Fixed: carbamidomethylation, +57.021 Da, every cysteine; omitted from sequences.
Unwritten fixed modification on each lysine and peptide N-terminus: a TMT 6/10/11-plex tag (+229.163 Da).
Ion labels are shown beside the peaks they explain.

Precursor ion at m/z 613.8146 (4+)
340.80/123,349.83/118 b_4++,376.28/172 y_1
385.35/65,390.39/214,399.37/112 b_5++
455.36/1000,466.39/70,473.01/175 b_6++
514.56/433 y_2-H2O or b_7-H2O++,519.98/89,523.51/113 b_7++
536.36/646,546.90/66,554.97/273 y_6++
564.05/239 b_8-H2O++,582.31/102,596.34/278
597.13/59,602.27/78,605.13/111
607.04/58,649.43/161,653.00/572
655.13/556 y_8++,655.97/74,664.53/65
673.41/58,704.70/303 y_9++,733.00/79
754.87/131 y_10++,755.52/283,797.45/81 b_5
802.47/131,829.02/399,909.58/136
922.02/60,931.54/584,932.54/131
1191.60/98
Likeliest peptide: DHESVFTVSLWDCDRK [99%]
Share of listed intensity explained: 32%
Cleavages seen: 7 of 15
From protein: Phosphatidylinositol 4,5-bisphosphate 3-kinase catalytic subunit gamma isoform (PIK3CG, P48736)
Protein's organism: Homo sapiens
Measured neutral mass: 2451.229 Da

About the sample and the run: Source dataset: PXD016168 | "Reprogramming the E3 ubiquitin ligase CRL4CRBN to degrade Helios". The sample was obtained from Homo sapiens. Recorded for this sample: run type: fraction series; strain: Jurkat; material: cells; health: T-cell acute lymphoblastic leukemia cell line; time: 4 hours; tmt channels: vehicle (DMSO) x3, ALV1 1 µM, ALV2 1 µM; fraction: 10. The peptides come from proteins digested with trypsin. Mass spectrometer: Orbitrap Fusion Lumos. Fragmentation method: CID. Fragment tolerance: 0.5 m/z.